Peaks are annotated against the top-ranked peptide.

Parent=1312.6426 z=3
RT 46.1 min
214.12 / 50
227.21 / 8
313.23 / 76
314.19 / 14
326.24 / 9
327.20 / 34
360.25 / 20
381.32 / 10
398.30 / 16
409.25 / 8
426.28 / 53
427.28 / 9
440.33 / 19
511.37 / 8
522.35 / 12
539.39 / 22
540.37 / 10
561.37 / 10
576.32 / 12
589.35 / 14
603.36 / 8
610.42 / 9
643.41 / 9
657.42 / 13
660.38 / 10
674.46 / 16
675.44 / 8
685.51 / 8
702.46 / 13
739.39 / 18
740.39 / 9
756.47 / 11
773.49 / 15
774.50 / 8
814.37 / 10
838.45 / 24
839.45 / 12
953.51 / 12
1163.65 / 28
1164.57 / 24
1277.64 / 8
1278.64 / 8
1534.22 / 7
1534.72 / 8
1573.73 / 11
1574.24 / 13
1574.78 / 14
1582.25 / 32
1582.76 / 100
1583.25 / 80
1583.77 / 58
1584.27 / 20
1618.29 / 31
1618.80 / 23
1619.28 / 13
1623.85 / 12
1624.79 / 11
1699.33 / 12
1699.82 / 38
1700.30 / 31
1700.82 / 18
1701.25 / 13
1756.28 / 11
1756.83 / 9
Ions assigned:
- 360.25: y3
- 576.32: y5
- 739.39: y6
- 838.45: y7
- 953.51: y8
- 1163.65: y10
- 1277.64: y11
- 1623.85: y15
- 1582.25: y28++
- 1699.33: y30++
- 1756.28: y31++
- 214.12: b2
- 313.23: b3
- 426.28: b4
- 539.39: b5
- 702.46: b6
- 773.49: b7
- 409.25: b4-NH3
- 522.35: b5-NH3
- 685.51: b6-NH3
- 756.47: b7-NH3
- 398.30: a4
- 511.37: a5
- 674.46: a6
- 427.28: b4 iso1
- 540.37: b5 iso1
- 740.39: y6 iso1
- 774.50: b7 iso1
- 839.45: y7 iso1
- 1164.57: y10 iso1
- 1278.64: y11 iso1
- 1624.79: y15 iso1
Putative peptide: VNVLIYAPGWNEDDDKIEQIGTTSNPIDVYTDANR [0.90]
Chemical formula: C172H263N45O61; Calculated monoisotopic mass: 3934.8861 Da; Precursor error: +5.0 ppm; Backbone bonds with an ion: 14 of 34; Organism: Nitrosopumilus maritimus; Neutral mass: 3934.906 Da; Order not shown by the fragments: V1-N2, P8-I20, G21-S24, P26-I27, T31-D32, A33-R35

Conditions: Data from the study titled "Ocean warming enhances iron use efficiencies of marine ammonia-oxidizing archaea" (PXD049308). The sample under study is from Nitrosopumilus maritimus SCM1. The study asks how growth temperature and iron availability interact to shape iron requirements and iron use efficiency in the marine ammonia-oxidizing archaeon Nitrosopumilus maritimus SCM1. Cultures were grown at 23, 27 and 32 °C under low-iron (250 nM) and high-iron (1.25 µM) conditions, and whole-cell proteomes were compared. Sample details: strain: SCM1; material: whole cells; medium: trace metal clean medium with 1 mM ammonia. The digest was prepared with trypsin. The spectra were recorded on Orbitrap Fusion. The fragment scans are low resolution (about ±0.5 m/z).